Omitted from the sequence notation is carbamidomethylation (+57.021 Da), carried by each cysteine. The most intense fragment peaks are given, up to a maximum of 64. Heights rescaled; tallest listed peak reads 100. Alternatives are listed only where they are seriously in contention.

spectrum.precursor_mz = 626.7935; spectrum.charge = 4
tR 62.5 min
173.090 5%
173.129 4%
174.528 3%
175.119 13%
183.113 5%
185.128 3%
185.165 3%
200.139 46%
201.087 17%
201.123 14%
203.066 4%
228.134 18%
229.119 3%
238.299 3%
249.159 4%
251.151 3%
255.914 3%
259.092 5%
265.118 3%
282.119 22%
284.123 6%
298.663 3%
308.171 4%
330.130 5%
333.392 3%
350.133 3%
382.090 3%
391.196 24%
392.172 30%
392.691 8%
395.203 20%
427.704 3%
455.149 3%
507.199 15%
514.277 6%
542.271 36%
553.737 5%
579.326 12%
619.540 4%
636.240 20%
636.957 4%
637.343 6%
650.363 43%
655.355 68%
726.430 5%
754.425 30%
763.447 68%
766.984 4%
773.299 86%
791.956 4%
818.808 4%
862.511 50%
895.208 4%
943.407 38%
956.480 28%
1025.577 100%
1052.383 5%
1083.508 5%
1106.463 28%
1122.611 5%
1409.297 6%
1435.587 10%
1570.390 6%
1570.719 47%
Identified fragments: 175.119 -> y1 +R, 392.172 -> y3 +CG, 507.199 -> y4 +D, 636.240 -> y5 +E, 773.299 -> y6 +H, 943.407 -> y8 +GI, 1106.463 -> y9 +Y, 553.737 -> y9(2+), 1435.587 -> y12 +AEE, 282.119 -> b3 +SGH, 395.203 -> b4 +I, 542.271 -> b5 +F, 655.355 -> b6 +L, 754.425 -> b7 +V, 956.480 -> b9 +SD, 637.343 -> b6-18, 514.277 -> a5, 726.430 -> a7, 185.128 -> int(LA), 201.087 -> int(AE), 201.123 -> int(DL-28), 203.066 -> int(SD), 229.119 -> int(DL), 251.151 -> int(HI), 259.092 -> int(EE), 308.171 -> int(GHI), 330.130 -> int(AEE), 350.133 -> int(EYG)
Candidates:
#1 SGHIFLVSDLAEEYGIHEDCGR [confident]
Modifications: only the fixed ones | Formula: C108H162N30O37S | Explained intensity: 50% | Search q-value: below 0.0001 | Species: Schistosoma mansoni | Precursor neutral mass: 2503.145 Da | Order not fixed by the main ion series: S1-H3, S8-D9, A11-E13, G15-I16, C20-G21

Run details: Organism(s): Schistosoma mansoni. Recorded for this sample: material: esophageal fragment; time: adult, 45 days after mouse infection. Protease: trypsin.